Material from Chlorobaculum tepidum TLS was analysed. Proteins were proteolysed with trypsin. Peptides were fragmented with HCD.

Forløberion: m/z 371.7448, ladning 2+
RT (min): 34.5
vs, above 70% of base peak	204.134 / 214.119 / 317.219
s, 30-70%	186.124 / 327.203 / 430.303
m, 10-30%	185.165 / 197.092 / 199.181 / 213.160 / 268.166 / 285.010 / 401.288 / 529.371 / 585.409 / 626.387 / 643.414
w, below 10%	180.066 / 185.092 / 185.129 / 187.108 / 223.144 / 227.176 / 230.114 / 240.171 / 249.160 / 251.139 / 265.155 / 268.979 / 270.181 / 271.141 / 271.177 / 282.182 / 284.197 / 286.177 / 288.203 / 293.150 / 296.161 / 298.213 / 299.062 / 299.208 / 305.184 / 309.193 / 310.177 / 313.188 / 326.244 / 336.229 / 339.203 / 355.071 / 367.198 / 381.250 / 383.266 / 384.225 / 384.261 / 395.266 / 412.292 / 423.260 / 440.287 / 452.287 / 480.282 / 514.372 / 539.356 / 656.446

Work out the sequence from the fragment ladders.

The neutral mass calculated from the precursor m/z 371.7448 and charge 2+ is 741.475 Da.

With water plus a proton (19.018) as the starting point, the y ladder from the C-terminus reads:
y2 204.134: +185.116 = a gap consistent with G + K
y3 317.219: +113.085 = L/I
y4 430.303: +113.084 = L/I
y5 529.371: +99.068 = V
y6 643.414: +114.043 = N
Whole peptide (MH+) minus the last y ion: 99.07 = V

Reading from the N-terminal end, the b series starts at a proton (1.007):
b2 214.119: +213.112 = a gap consistent with G + R, or N + V
b3 313.188: +99.069 = V
b5 539.356: +226.168 = maybe L/I + L/I
From the last b ion to the whole peptide (MH+, less water): 185.12 = a gap consistent with G + K

Combined: VNVLL[gap 185.116]. These steps give only the mass of each gap. Leu and Ile weigh the same, so both are written L.

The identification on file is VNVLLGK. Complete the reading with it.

GK accounts for the 185.116 gap (calc. 185.116).
Peptide mass: 741.475 Da (calculated).

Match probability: 99%
Ion assignments: 204.13 is y(2), 317.22 is y(3), 430.30 is y(4), 529.37 is y(5), 643.41 is y(6), 214.12 is b(2), 313.19 is b(3), 539.36 is b(5), 187.11 is y(2)-NH3, 299.21 is y(3)-H2O, 412.29 is y(4)-H2O, 626.39 is y(6)-NH3, 197.09 is b(2)-NH3, 296.16 is b(3)-NH3, 186.12 is a(2), 185.17 is int(VL-CO), 199.18 is int(LL-CO), 213.16 is int(VL), 227.18 is int(LL), 284.20 is int(LLG), 326.24 is int(VLL), 327.20 is int(NVL), 383.27 is int(VLLG), 440.29 is int(NVLL)